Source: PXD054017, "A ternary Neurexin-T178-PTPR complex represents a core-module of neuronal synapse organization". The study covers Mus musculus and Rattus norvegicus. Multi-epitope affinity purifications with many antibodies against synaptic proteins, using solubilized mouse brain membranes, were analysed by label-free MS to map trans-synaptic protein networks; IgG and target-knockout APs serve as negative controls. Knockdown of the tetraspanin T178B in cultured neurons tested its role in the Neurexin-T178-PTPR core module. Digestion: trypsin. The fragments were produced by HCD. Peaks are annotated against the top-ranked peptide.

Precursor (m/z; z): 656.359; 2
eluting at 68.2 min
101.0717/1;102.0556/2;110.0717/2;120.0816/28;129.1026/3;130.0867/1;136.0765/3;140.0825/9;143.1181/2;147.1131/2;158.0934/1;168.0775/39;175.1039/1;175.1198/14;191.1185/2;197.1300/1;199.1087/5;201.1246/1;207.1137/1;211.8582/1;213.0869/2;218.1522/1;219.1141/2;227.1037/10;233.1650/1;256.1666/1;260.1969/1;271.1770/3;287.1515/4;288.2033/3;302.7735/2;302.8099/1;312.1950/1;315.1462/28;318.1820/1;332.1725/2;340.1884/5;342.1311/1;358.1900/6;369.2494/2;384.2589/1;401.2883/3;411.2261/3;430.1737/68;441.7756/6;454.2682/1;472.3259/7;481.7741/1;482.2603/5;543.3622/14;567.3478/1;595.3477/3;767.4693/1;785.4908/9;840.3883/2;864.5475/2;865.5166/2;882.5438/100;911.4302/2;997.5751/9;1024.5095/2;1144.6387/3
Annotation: no ion series assigned
Hits: unassigned